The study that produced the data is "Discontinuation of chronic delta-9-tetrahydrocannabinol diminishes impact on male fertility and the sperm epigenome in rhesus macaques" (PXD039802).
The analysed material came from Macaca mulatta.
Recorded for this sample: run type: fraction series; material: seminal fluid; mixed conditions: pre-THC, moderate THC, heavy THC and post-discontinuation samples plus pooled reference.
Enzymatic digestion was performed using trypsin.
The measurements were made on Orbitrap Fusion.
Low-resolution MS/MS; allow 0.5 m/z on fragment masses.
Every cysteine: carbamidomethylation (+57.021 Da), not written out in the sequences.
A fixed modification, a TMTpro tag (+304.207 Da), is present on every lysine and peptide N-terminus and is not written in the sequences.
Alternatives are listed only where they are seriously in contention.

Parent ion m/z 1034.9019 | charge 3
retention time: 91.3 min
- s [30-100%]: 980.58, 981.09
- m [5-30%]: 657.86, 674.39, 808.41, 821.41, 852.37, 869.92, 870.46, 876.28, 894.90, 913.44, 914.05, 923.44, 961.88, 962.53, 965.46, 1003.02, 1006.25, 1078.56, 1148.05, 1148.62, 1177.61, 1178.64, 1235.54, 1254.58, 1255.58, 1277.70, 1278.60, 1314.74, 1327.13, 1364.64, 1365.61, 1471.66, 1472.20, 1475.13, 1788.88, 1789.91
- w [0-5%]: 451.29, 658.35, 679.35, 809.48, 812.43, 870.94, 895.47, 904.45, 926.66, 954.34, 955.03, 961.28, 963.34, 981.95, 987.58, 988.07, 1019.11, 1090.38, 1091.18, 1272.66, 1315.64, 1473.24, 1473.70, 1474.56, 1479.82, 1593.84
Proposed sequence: AYSPELIVHPVLDSPSAVDEVEK (99%)
Mods: only the fixed ones; Chemical formula: C128[13C]14H226N28[15N]4O44; Precursor mass error: +1.8 ppm; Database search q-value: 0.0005; Measured neutral mass: 3101.684 Da; Stretches of unproven order: A1-E5, P10-L12, S16-V18, V21-E22
Assignments: b8 (1177.61) | y10 (1364.64) | b13^2 (869.92) | y14 (1788.88) | y10 isotope (1365.61) | b15^2 (961.88) | b9^2 (657.86) | b7 (1078.56) | b19^2 (1148.05) | y9 (1277.70) | b9 (1314.74) | y14 isotope (1789.91) | b8 isotope (1178.64) | b5 (852.37) | b14^2 (913.44) | y4 (808.41) | y9 isotope (1278.60) | b6 (965.46) | y5 (923.44) | y14^2 (894.90) | b12^2 (812.43) | y3 (679.35) | y4 isotope (809.48) | y1 (451.29) | b9 isotope (1315.64) | y11 (1479.82)